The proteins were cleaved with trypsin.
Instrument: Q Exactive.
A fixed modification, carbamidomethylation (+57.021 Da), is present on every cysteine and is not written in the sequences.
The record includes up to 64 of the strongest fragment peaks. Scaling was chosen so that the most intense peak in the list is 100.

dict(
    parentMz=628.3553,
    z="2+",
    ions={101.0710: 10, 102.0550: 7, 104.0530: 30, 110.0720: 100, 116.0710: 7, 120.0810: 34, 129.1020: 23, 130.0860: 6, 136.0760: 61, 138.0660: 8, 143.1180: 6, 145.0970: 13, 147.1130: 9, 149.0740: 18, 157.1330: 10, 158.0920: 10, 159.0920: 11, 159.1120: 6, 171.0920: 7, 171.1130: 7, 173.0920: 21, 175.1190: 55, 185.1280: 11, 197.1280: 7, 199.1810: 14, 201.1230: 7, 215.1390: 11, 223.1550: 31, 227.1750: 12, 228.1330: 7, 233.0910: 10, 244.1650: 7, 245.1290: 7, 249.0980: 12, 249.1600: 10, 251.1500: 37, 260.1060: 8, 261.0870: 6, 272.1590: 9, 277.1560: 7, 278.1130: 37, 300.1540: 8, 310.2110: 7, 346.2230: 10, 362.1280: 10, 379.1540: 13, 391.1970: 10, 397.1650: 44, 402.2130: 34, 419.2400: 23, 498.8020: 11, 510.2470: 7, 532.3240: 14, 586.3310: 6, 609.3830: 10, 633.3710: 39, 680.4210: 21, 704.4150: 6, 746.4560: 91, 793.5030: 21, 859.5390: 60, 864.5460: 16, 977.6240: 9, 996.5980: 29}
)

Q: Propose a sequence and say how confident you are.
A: MQHLLTLPFR [99%]

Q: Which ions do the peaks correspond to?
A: y(1)+ +R 175.12 | y(3)+ +PF 419.24 | y(4)+ +L 532.32 | y(5)+ +T 633.37 | y(6)+ +L 746.46 | y(7)+ +L 859.54 | y(8)+ +H 996.60 | y(8)++ 498.80 | b(2)+ +MQ 260.11 | b(3)+ +H 397.17 | b(4)+ +L 510.25 | y(1)-NH3+ 158.09 | y(3)-NH3+ 402.21 | b(3)-H2O+ 379.15 | int. LT-H2O 197.13 | int. LL-CO 199.18 | int. LT 215.14 | int. HL-CO 223.16 | int. LL 227.18 | int. PF 245.13 | int. HL 251.15 | imm Q 101.07 | imm M 104.05 | imm H 110.07 | imm F 120.08